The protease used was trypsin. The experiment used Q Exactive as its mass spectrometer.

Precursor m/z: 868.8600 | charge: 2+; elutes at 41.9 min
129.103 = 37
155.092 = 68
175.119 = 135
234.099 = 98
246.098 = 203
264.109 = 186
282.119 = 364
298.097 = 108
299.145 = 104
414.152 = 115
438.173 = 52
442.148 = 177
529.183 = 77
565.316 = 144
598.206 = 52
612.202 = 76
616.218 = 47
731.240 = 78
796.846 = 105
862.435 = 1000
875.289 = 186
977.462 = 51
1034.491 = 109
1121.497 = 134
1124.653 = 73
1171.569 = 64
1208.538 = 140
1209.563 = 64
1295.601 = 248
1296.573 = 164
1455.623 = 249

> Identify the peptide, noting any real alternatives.
GSHC[Carbamidomethyl]SSSGDPAEYNLR, probability 90%

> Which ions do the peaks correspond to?
  175.119 y1
  565.316 y4
  862.435 y7
  977.462 y8
  1034.491 y9
  1208.538 y11
  1295.601 y12
  1455.623 y13
  796.846 y14++
  282.119 b3
  442.148 b4
  529.183 b5
  616.218 b6
  875.289 b9
  264.109 b3-H2O
  598.206 b6-H2O
  414.152 a4
  298.097 int. HC[Carbamidomethyl]